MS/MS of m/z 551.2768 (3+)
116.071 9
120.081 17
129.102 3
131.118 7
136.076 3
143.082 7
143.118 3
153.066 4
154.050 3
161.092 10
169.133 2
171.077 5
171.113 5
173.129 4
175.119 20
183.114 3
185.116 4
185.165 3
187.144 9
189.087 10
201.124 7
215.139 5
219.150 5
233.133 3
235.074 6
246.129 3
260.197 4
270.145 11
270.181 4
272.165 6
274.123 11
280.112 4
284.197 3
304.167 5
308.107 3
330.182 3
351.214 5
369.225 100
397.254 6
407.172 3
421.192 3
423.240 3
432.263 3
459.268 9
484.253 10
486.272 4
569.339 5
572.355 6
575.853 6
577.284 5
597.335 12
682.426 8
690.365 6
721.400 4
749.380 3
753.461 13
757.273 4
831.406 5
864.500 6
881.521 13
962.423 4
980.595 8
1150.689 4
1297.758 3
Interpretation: LC[Carbamidomethyl]FVGLMSM[Oxidation]IDPPR
Confidence: almost certain
PTMs: carbamidomethylation on C2 and oxidation on M9
Elemental formula: C72H118N18O20S3
Error: +9.3 ppm
Bonds covered: 9 of 13
Neutral mass: 1650.809 Da
Order taken from the database: L1-C2, V4-G5, S8-M9
Peaks accounted for:
175.119	y1
369.225	y3
185.116	y3++
484.253	y4
597.335	y5
831.406	y7
274.123	b2
421.192	b3
577.284	b5
690.365	b6
351.214	y3-H2O
246.129	a2
143.118	GL-CO internal
171.113	GL internal
235.074	SM[Oxidation] internal
270.181	VGL internal
280.112	C[Carbamidomethyl]F-CO internal
304.167	FVG internal
308.107	C[Carbamidomethyl]F internal
407.172	C[Carbamidomethyl]FV internal
120.081	imm F
Looks chimeric with: STVTIGLVQALTAHLK, 3+, precursor 551.33. Ions: b2 189.087, y2 260.197, y3 397.254, y5 569.339, y6 682.426, y7 753.461, y8 881.521, y9 980.595

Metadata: In terms of species, the sample is from Mus musculus. The study tests a simple gas-curtain device (NanoBlow) that keeps contaminant ions out of the mass spectrometer inlet during nanoLC-MS. A mouse brain tryptic digest was injected repeatedly at two peptide loads to follow contaminant build-up and peptide identifications over many injections. Sample conditions: material: brain tryptic digest; dose: 100 ng peptide injected. Digestion protease: trypsin. The fragmentation method was HCD, and the measurements were made on Q Exactive.